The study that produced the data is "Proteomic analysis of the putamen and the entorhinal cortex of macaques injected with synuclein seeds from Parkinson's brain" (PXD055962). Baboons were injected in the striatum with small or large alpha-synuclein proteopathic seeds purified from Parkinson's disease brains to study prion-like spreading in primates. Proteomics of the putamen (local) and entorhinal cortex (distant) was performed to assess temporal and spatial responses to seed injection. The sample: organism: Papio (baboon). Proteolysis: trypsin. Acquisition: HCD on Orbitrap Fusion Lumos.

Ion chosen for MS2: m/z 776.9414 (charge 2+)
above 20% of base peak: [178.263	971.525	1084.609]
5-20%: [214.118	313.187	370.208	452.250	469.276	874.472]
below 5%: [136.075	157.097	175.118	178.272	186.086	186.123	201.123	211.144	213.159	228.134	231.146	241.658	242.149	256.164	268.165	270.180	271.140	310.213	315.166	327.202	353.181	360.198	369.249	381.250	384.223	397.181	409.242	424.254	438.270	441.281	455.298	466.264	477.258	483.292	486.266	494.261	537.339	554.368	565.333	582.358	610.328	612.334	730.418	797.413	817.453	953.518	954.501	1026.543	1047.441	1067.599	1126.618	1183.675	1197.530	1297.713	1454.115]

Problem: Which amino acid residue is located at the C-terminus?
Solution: Arginine, R.

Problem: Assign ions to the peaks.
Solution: y1 +R (175.118), y3 +GQ (360.198), y7 (730.418), y8 +S (817.453), y9 +G (874.472), y10 +P (971.525), y10^2 (486.266), y11 +L (1084.609), y12 +V (1183.675), y13 +N (1297.713), b2 +GV (157.097), b3 +V (256.164), b4 +N (370.208), b5 +V (469.276), b6 +L (582.358), y10-H2O (953.518), y10-NH3 (954.501), y10-H2O^2 (477.258), b4-NH3 (353.181), b5-NH3 (452.250), b6-NH3 (565.333), a5 (441.281), a6 (554.368), int. GQ (186.086), int. VN-CO (186.123), int. SL (201.123), int. LP (211.144), int. VL (213.159), int. VN (214.118), int. LPG (268.165), int. VLP (310.213), int. VVN (313.187), int. NVL (327.202), int. NVLP (424.254)

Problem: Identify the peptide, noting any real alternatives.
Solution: GVVNVLPGSGSLIGQR - 0.99

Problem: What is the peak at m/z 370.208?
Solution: Ion: b4. m/z: 370.208. Corresponds to the first 4 residues (GVVN), charge 1+.